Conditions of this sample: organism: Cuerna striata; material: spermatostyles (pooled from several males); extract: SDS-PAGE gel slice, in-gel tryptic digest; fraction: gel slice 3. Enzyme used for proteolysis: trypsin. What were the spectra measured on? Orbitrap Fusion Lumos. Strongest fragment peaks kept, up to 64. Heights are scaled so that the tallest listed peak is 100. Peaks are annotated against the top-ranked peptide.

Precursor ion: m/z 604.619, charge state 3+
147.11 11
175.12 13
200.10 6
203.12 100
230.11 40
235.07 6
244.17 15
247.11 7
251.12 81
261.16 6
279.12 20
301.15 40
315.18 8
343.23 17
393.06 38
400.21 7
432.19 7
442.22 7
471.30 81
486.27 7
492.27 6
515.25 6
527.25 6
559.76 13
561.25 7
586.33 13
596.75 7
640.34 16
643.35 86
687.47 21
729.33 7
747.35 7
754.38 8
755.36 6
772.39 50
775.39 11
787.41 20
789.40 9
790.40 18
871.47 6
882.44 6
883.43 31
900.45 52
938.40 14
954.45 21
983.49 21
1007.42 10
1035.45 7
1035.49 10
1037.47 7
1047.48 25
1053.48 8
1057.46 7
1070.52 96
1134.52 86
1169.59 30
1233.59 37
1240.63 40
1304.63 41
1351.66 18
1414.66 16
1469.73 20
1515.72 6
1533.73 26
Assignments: 244.17 = y2, 471.30 = y4, 586.33 = y5, 643.35 = y6, 772.39 = y7, 900.45 = y8, 1047.48 = y9, 1134.52 = y10, 1233.59 = y11, 1304.63 = y12, 1533.73 = y14, 279.12 = b2, 754.38 = y7-18, 755.36 = y7-17, 882.44 = y8-18, 883.43 = y8-17, 442.22 = y8-17(2+), 983.49 = y9-64, 515.25 = y9-18(2+), 1070.52 = y10-64, 1169.59 = y11-64, 1240.63 = y12-64, 1414.66 = y13-18, 1469.73 = y14-64, 1515.72 = y14-18, 561.25 = b5-18, 747.35 = b7-18, 251.12 = a2, 200.10 = int(QA), 230.11 = int(TQ), 235.07 = int(SM[Oxidation]), 301.15 = int(TQA), 432.19 = int(MTQA)
Match: FMTQAVSM[Oxidation]QEGDARPK
Confidence in the match: 0.99
Mods: oxidation on M8
Chemical formula: C75H122N22O26S2
Calculated monoisotopic mass: 1810.8342 Da
Matched intensity: 69%
Backbone bonds with an ion: 11 of 15
Order not shown by the fragments: F1-M2, T3-Q4, A13-R14, P15-K16